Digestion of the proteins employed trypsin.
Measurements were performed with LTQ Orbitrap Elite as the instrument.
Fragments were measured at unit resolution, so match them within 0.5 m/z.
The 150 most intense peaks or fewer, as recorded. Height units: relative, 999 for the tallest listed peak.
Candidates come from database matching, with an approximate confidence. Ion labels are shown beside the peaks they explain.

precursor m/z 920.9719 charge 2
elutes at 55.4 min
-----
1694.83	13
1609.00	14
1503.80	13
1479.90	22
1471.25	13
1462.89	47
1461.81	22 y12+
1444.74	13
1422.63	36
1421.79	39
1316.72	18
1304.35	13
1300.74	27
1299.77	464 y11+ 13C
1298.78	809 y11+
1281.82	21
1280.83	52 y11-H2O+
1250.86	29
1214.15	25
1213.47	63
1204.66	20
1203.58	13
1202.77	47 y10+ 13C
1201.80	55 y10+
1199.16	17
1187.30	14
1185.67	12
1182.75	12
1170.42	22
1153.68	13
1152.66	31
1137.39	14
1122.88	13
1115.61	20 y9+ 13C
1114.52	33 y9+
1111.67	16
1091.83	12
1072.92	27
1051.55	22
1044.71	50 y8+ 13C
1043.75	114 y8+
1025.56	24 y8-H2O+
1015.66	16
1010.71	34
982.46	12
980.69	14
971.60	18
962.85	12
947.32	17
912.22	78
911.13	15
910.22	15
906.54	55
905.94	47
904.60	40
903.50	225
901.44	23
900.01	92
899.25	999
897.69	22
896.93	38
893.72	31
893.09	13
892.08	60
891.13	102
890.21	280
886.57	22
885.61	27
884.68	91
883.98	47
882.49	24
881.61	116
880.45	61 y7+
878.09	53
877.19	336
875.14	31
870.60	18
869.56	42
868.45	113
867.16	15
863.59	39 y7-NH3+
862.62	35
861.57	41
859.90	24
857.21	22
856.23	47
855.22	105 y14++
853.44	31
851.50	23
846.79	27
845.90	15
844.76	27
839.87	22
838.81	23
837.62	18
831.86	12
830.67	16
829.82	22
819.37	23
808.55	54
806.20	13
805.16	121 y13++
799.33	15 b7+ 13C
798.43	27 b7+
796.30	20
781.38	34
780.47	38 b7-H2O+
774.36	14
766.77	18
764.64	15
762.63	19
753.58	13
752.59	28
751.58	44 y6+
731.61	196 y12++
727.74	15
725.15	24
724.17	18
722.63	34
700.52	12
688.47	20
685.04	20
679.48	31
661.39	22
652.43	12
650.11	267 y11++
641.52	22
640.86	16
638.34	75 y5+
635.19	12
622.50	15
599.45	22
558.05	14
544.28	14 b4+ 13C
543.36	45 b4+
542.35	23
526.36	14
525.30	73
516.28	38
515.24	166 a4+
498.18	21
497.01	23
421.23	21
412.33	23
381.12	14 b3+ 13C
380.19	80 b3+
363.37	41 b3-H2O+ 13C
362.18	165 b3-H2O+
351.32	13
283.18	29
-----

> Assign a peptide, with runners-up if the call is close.
MTFYPSAYELIQLHK
Estimated probability: 99%